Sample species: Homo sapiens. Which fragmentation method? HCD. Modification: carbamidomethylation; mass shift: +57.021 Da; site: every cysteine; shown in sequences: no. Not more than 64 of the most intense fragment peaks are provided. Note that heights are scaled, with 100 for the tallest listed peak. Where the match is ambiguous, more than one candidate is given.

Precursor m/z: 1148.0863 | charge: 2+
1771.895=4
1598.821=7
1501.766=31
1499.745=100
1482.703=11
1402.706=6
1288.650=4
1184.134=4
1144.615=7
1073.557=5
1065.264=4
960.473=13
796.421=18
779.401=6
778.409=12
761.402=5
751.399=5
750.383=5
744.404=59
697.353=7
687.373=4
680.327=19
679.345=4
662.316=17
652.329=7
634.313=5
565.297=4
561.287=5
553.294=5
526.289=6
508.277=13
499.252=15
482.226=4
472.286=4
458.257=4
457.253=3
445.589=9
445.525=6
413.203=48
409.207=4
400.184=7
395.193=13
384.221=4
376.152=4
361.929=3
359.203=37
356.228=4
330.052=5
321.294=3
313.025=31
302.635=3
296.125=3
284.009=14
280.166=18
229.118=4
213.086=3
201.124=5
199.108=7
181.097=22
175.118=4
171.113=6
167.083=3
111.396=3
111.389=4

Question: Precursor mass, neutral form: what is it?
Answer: Neutral mass = 2 × (m/z − 1.00728) = 2294.158 Da.

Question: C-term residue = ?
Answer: Arginine [R].

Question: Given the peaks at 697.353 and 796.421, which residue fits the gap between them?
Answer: A gap of 99.068 fits valine (V), residue mass 99.068.

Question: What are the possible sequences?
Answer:
1) PTVDLGNVPNGSALTDGSQLPSR [99%]

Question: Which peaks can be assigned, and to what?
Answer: a2 = 171.113 | y1 = 175.118 | b2-H2O = 181.097 | b2 = 199.108 | TV internal = 201.124 | DL internal = 229.118 | b3-H2O = 280.166 | y3 = 359.203 | b4-H2O = 395.193 | DLGN internal = 400.184 | b4 = 413.203 | y4 = 472.286 | b5-H2O = 508.277 | b5 = 526.289 | b6-H2O = 565.297 | b7-H2O = 679.345 | b7-NH3 = 680.327 | y6 = 687.373 | b7 = 697.353 | y7 = 744.404 | y15++ = 750.383 | b8-H2O = 778.409 | b8-NH3 = 779.401 | b8 = 796.421 | y9 = 960.473 | y10 = 1073.557 | y11 = 1144.615 | y13 = 1288.650 | y14 = 1402.706 | y15-NH3 = 1482.703 | y15 = 1499.745 | y16 = 1598.821